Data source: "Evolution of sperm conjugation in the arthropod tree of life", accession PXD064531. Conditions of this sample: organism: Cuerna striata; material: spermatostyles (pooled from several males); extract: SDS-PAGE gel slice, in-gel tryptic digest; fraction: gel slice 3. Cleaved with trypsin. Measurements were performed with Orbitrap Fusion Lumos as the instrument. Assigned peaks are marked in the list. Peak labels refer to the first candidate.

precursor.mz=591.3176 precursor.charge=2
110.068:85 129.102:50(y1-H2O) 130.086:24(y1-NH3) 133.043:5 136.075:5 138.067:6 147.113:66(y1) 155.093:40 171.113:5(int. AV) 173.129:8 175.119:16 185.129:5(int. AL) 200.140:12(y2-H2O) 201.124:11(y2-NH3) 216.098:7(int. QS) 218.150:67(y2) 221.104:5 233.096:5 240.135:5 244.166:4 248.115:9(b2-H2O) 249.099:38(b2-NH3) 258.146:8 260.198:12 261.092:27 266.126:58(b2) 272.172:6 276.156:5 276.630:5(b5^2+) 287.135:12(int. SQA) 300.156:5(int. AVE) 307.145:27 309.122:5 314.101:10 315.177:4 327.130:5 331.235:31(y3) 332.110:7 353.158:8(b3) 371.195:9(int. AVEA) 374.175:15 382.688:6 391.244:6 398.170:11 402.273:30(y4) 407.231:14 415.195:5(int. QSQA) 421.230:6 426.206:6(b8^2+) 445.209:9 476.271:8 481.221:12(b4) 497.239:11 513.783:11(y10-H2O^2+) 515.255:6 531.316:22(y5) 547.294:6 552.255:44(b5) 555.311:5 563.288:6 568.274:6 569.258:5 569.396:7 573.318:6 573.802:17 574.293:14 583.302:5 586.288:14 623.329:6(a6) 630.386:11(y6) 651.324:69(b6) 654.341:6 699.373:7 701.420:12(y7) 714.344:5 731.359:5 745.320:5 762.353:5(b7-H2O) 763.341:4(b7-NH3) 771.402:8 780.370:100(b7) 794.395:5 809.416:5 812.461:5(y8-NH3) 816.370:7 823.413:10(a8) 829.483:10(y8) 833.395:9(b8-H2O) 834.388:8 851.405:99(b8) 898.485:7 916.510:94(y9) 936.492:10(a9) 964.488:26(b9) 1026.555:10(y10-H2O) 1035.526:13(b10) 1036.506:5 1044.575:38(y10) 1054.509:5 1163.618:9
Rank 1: HQSQAVEALAK [99%]
Mods: none
Molecular formula: C50H84N16O17
Precursor error: +0.5 ppm
Share of listed intensity explained: 66%
Cleavages seen: 10 of 10
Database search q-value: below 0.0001
Protein match: Nuclear migration protein nudC (g.17564, A0A1B6GUX9)
Neutral mass: 1180.621 Da
Stretches of unproven order: none